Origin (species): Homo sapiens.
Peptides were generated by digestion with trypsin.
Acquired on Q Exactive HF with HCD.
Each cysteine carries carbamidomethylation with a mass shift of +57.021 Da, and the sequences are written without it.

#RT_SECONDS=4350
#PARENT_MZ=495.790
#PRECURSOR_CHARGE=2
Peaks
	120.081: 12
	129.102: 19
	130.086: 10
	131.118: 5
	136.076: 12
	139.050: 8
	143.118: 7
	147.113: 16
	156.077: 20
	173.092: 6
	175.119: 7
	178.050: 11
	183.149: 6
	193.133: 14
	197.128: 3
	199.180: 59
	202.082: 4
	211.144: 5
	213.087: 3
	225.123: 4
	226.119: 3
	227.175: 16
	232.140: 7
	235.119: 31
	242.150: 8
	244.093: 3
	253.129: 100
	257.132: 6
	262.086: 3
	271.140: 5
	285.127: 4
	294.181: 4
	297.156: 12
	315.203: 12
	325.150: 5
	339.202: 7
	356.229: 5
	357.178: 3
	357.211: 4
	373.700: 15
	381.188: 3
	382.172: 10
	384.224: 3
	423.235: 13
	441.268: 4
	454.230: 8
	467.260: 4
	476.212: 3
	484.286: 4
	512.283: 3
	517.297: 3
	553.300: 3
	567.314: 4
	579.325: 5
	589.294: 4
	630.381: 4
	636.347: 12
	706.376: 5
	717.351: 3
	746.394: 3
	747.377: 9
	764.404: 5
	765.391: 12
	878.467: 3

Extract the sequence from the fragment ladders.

Precursor m/z = 495.790, charge = 2+, neutral mass = 989.565 Da.

y series read C-terminus first; origin at water plus a proton (19.018):
y1 156.077: +137.059 = H
y2 253.129: +97.052 = P
y4 423.235: +170.106 = a gap that could be A + V, or G + L/I
y? 579.325: +156.090 = a gap that could be R, or G + V
y? 636.347: +57.022 = G
y? 764.404: +128.057 = Q
Final y -> MH+: 226.17 = tentatively L/I + L/I

These singly charged ions give only part of the sequence: <226.17>QG<156.090><170.106>PH.

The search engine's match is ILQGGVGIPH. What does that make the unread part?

226.17 Da is IL, whose residues add up to 226.168.
156.090 Da is GV, whose residues add up to 156.090.
170.106 Da is GI, whose residues add up to 170.106.
Peptide mass: 989.566 Da (calculated).

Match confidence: 99%
Fragment matches: y2+ = 253.13, a2+ = 199.18, y2-H2O+ = 235.12, y1+ = 156.08, b2+ = 227.18, y4+ = 423.24, y7+ = 636.35, y8-NH3+ = 747.38, y8+ = 764.40, y6+ = 579.33, int(GGVG) = 271.14